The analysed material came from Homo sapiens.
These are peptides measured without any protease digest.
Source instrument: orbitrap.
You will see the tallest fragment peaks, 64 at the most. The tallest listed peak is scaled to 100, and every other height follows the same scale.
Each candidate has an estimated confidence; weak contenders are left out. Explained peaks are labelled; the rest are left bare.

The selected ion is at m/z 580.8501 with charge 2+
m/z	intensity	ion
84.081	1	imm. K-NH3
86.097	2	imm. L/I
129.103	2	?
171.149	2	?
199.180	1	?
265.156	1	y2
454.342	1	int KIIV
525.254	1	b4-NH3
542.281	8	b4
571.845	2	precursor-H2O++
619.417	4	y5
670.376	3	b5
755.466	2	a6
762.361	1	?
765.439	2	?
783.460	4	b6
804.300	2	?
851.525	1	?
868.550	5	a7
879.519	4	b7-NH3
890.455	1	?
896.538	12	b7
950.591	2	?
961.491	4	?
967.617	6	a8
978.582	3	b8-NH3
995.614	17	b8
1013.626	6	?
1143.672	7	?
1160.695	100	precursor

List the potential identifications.
RRNDKIIVF (prob. 0.99)

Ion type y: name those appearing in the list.
y2 and y5.